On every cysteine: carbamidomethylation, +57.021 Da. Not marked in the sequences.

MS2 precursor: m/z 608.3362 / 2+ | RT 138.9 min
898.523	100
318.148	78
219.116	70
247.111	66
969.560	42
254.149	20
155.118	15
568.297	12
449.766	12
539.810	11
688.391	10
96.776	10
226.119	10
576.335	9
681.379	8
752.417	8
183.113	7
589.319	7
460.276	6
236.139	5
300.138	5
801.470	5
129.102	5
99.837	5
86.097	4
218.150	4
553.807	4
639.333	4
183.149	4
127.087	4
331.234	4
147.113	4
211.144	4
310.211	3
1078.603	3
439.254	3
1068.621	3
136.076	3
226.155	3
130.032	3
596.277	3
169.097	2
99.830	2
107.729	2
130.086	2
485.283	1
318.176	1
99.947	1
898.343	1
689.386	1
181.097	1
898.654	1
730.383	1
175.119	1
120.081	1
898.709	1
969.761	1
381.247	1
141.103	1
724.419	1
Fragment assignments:
86.097 immonium L/I
129.102 y(1)-H2O+
130.086 y(1)-NH3+
141.103 internal AP-CO
147.113 y(1)+
169.097 internal AP
183.113 b(2)-CH4SO+
183.149 internal PI-CO
211.144 internal PI
218.150 y(2)+
219.116 a(2)+
247.111 b(2)+
254.149 b(3)-CH4SO+
300.138 b(3)-H2O+
310.211 internal PIV
318.148 b(3)+
331.234 y(3)+
381.247 internal VAPI
439.254 internal PIVE
449.766 y(8)++
460.276 y(4)+
485.283 y(9)++
568.297 internal PIVEE
576.335 p-CH4SO++
589.319 y(5)+
681.379 internal PIVEEI
688.391 y(6)+
801.470 y(7)+
898.523 y(8)+
969.560 y(9)+
1068.621 y(10)+
Proposed sequence: M[Oxidation]VAPIVEEIAK
Assignment confidence: 0.99
Modifications: oxidation on M1
Molecular formula: C54H94N12O17S
Residues whose order the peaks leave open: none

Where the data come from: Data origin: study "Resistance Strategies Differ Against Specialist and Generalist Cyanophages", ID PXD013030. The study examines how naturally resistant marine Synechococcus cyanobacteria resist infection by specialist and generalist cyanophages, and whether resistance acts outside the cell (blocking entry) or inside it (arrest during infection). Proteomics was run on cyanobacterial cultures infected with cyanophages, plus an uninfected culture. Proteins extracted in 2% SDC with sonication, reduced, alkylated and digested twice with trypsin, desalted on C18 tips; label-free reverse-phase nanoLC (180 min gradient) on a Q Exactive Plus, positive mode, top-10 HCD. The digesting enzyme was trypsin. Fragment ions were generated by HCD.